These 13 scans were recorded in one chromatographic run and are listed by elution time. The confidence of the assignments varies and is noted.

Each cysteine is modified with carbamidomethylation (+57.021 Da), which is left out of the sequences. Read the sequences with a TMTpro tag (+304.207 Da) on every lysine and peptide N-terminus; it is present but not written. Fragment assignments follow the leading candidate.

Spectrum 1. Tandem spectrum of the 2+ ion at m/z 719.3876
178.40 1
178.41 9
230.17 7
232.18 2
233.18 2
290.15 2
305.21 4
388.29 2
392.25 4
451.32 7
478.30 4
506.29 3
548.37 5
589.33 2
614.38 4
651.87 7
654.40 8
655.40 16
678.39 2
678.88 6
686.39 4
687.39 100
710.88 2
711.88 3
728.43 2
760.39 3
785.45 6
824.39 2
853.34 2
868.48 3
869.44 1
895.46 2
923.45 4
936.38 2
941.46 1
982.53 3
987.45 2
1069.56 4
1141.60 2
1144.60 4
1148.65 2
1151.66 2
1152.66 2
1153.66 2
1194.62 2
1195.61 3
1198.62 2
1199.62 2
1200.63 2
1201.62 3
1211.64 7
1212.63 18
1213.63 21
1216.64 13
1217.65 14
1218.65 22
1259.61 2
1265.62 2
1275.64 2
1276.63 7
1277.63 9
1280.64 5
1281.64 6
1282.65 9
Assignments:
305.21	intact tag
392.25	b1
451.32	y1
478.30	a2
506.29	b2
589.33	b3-CH4SO
614.38	y2
687.39	parent-CH4SO^2+
710.88	parent-NH3^2+
728.43	y3
760.39	b5-CH4SO
785.45	y4
824.39	b5
868.48	y5-CH4SO
923.45	b6-CH4SO
982.53	y6-CH4SO
987.45	b6
Putative peptide: SNM(ox)GNYK
Confidence: very likely, 90%
Intensity explained: 38%

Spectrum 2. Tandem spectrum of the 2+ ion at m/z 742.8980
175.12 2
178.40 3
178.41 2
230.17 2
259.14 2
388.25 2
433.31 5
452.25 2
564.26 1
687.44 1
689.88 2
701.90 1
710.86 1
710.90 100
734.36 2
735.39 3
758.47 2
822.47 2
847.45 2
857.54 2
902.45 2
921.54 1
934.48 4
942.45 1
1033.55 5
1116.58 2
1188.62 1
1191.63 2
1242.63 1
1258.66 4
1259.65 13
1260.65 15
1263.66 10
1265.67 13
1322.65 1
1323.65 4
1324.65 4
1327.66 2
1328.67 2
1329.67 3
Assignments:
175.12	y1
259.14	y2-NH3
452.25	b1
564.26	y5
687.44	b4-CH4SO
710.90	parent-CH4SO^2+
734.36	y7
758.47	b5-CH4SO
822.47	b5
847.45	y8
857.54	b6-CH4SO
921.54	b6
934.48	y9
1033.55	y10
1191.63	b9-H2O
Putative peptide: M(ox)VSIAVGCATR
Confidence: very likely, 90%
Intensity explained: 57%

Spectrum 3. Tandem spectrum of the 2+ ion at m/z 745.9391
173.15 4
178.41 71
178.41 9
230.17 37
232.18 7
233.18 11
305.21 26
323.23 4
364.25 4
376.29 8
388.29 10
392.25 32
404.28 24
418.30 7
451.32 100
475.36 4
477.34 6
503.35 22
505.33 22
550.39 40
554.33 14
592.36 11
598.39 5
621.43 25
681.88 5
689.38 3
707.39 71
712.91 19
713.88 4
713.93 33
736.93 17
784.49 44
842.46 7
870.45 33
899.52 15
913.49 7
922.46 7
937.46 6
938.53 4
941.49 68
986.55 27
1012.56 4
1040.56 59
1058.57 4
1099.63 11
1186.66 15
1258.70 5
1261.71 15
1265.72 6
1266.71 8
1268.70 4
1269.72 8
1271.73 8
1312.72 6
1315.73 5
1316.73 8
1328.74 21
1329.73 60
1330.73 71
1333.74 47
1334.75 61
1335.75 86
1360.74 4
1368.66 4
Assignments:
305.21	intact tag
364.25	a1
392.25	b1
451.32	y1
477.34	a2
505.33	b2
550.39	y2
592.36	b3
621.43	y3
689.38	b4-H2O
707.39	b4
736.93	parent-H2O^2+
784.49	y4
842.46	a5
870.45	b5
899.52	y5
913.49	a6
941.49	b6
986.55	y6
1012.56	a7
1040.56	b7
1099.63	y7
Putative peptide: SISDYAVK
Confidence: near certain, 99%
Intensity explained: 46%

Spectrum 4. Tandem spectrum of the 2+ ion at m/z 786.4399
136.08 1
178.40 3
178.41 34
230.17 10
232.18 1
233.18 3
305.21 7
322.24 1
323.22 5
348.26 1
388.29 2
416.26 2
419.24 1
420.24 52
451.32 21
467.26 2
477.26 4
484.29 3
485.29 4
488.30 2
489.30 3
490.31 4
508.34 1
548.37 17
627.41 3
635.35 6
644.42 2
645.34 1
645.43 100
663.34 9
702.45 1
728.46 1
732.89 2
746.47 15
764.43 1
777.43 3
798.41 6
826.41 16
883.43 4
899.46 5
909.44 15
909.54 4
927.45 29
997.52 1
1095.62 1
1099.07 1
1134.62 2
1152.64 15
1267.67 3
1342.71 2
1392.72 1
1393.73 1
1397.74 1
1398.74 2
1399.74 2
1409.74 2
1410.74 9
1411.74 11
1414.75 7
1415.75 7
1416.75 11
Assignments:
136.08	imm(Y)
305.21	intact tag
420.24	b1
451.32	y1
477.26	b2
548.37	y2
627.41	y3-H2O
635.35	a3
645.43	y3
663.34	b3
728.46	y4-H2O
746.47	y4
777.43	parent-H2O^2+
798.41	a4
826.41	b4
899.46	a5
909.44	b5-H2O
909.54	y5
927.45	b5
1095.62	y6
1134.62	y7-H2O
1152.64	y7
Putative peptide: N(deam)GWYTPPK
Confidence: near certain, 99%
Intensity explained: 68%

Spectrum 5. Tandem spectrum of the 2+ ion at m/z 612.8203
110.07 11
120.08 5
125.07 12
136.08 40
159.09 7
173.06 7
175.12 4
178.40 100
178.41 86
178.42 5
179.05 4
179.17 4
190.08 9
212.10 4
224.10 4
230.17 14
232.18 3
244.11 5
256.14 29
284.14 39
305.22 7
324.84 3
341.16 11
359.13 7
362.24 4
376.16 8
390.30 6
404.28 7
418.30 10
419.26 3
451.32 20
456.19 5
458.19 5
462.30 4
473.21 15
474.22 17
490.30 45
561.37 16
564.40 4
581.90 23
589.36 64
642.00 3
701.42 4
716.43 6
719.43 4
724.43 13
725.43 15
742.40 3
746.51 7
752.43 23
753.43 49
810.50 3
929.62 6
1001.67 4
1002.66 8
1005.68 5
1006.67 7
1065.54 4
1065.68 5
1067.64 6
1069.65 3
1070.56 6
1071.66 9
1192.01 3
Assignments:
136.08	imm(Y)
159.09	imm(W)
173.06	y2-NH3
190.08	y2
305.22	intact tag
341.16	PWG internal
359.13	y3-NH3
362.24	b1
376.16	y3
456.19	y4-NH3
462.30	a2
473.21	y4
490.30	b2
561.37	a3
589.36	b3
724.43	a4
752.43	b4
Putative peptide: GQVYPWGN
Confidence: near certain, 99%
Intensity explained: 33%

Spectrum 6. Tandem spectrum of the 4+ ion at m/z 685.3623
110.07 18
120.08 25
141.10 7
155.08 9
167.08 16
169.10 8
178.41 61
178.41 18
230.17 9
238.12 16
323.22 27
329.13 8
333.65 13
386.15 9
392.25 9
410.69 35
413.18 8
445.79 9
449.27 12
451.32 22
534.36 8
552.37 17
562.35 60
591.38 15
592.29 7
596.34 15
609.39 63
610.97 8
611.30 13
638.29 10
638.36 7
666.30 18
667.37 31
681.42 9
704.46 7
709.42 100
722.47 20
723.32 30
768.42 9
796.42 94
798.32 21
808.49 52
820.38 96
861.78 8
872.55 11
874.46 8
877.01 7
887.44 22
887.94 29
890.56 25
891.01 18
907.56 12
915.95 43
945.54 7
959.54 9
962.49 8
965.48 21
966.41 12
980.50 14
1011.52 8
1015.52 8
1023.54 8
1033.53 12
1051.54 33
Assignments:
120.08	imm(F)
329.13	ACP internal
386.15	PGAC internal
392.25	b1
413.18	PGGGGS internal
445.79	y6^2+
451.32	y1
534.36	y2-H2O
552.37	y2
591.38	y3-H2O
596.34	b3
609.39	y3
638.36	y10^2+
667.37	b4
704.46	y4-H2O
722.47	y4
768.42	a5
796.42	b5
872.55	y6-H2O
890.56	y6
962.49	b7-H2O
980.50	b7
1023.54	a8
1033.53	b8-H2O
1051.54	b8
Putative peptide: SFGAEPSAPGGGGSPGACPALGTK
Confidence: very likely, 90%
Intensity explained: 36%

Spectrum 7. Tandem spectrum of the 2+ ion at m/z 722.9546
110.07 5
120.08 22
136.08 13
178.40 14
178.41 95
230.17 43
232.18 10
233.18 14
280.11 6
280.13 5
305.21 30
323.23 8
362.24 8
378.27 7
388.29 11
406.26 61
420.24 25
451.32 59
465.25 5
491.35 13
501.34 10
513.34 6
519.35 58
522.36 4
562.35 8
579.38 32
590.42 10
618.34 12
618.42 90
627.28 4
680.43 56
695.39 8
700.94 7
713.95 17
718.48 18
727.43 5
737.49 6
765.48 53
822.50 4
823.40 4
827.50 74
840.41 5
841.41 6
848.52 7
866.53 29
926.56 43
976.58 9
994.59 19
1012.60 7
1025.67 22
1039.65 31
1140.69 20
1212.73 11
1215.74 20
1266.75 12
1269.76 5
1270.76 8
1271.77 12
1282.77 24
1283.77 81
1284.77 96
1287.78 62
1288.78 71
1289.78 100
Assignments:
120.08	imm(F)
305.21	intact tag
378.27	a1
406.26	b1
451.32	y1
491.35	a2
501.34	b2-H2O
519.35	b2
562.35	y2-NH3
579.38	y2
590.42	a3
618.42	b3
680.43	y3
713.95	parent-H2O^2+
737.49	a4
765.48	b4
827.50	y4
848.52	b5-H2O
866.53	b5
926.56	y5
976.58	b6-H2O
994.59	b6
1039.65	y6
Putative peptide: TIVFTQK
Confidence: near certain, 99%
Intensity explained: 45%

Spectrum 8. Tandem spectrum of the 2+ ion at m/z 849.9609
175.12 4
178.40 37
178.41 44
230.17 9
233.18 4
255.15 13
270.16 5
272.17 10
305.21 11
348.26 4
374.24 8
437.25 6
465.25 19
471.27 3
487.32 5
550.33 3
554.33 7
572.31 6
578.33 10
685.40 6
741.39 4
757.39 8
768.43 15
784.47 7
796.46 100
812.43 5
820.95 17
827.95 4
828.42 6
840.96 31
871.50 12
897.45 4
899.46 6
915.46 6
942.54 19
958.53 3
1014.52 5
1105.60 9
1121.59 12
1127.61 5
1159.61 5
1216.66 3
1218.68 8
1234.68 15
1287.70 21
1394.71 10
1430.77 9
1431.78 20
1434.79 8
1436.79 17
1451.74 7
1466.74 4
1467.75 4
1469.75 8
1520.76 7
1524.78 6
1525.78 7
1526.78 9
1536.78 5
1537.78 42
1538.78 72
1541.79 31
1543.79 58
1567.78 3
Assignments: none
Putative peptide: no reliable match

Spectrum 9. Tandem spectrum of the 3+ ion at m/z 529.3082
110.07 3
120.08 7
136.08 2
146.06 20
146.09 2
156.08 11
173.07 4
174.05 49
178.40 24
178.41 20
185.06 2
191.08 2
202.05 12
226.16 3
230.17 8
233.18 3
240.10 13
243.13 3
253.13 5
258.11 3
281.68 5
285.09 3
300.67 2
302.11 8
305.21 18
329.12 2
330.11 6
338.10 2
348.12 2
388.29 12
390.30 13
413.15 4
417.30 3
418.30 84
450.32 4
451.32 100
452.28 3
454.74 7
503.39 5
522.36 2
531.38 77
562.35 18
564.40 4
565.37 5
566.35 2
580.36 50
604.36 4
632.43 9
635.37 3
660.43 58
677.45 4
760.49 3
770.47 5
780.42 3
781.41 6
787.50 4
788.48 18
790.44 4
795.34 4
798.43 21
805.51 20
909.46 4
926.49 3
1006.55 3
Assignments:
226.16	y1^2+
240.10	EQ-H2O internal
243.13	LE internal
258.11	EQ internal
281.68	y2-H2O^2+
305.21	intact tag
330.11	W(diox)E-H2O internal
348.12	W(diox)E internal
390.30	a1
418.30	b1
451.32	y1
454.74	y4-H2O^2+
503.39	a2
531.38	b2
562.35	y2-H2O
580.36	y2
632.43	a3
660.43	b3
760.49	a4
770.47	b4-H2O
780.42	y3-H2O
781.41	y3-NH3
788.48	b4
798.43	y3
909.46	y4-NH3
926.49	y4
1006.55	b5
Putative peptide: LLEQW(diox)EK
Confidence: very likely, 90%
Intensity explained: 66%

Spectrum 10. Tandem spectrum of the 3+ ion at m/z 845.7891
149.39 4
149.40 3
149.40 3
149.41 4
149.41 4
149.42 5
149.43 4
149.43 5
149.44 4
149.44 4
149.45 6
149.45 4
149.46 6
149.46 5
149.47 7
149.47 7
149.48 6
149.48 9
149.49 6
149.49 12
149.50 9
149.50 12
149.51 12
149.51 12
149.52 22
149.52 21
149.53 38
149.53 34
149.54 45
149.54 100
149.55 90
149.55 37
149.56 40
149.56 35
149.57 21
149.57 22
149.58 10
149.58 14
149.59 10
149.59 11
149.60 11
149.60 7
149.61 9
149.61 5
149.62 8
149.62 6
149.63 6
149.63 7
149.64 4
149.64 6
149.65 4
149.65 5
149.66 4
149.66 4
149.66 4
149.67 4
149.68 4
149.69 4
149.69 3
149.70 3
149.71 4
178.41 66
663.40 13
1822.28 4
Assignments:
663.40	y3
Putative peptide: TNQVM(ox)AQIELWTHPDK
Confidence: long shot, 30%

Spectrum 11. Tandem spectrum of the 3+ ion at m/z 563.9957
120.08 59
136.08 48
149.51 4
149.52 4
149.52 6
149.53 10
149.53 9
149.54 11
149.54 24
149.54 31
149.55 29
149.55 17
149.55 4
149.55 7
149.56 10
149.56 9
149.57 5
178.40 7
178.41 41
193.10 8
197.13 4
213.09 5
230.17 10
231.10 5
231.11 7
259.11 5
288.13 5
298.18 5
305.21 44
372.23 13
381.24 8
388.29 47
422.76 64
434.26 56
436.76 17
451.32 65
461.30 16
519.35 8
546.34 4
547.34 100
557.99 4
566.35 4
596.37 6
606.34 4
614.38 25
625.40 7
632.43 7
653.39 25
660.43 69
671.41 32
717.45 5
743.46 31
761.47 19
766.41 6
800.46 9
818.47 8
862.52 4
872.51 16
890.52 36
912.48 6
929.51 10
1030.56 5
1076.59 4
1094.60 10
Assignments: none
Putative peptide: no confident match

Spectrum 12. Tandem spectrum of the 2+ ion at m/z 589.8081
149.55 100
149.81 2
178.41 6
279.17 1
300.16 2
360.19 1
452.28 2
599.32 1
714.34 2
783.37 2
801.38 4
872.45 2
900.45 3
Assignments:
279.17	y2
452.28	b1
599.32	b2
714.34	b3
783.37	b4-H2O
801.38	b4
872.45	a5
900.45	b5
Putative peptide: FM(ox)DSVIF
Confidence: very likely, 90%
Intensity explained: 13%

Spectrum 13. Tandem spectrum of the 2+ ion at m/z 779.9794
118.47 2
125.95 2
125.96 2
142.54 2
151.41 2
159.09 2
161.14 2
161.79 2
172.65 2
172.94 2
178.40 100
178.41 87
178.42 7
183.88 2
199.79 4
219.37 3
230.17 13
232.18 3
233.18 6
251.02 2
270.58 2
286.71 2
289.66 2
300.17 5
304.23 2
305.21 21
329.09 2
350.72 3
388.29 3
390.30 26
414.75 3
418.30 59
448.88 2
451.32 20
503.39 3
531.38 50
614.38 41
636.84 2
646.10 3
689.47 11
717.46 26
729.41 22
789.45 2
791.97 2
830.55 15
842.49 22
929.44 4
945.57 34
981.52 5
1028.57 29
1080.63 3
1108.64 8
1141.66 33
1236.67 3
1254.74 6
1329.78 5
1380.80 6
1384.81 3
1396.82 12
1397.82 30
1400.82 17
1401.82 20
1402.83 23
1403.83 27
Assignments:
159.09	imm(W)
300.17	LW internal
305.21	intact tag
390.30	a1
418.30	b1
451.32	y1
503.39	a2
531.38	b2
614.38	y2
689.47	a3
717.46	b3
729.41	y3
830.55	b4
842.49	y4
945.57	b5
1028.57	y5
1108.64	b6
1141.66	y6
Putative peptide: ILWLDYK
Confidence: near certain, 99%
Intensity explained: 49%

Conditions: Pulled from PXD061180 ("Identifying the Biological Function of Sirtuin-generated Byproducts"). The biological material was derived from Homo sapiens. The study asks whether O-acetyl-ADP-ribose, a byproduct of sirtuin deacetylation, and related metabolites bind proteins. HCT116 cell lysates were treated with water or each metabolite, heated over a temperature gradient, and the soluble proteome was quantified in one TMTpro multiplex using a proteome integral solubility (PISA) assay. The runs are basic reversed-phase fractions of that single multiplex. Conditions of this sample: strain: HCT116; material: cell lysate; extract: soluble fraction after 48-58 °C heat gradient; multiplexed treatments: water control, O-acetyl-ADP-ribose, ADP-ribose, nicotinamide, NAD, AMP (1 mM each). Digestion protease: trypsin. These are HCD spectra acquired on Orbitrap Fusion Lumos.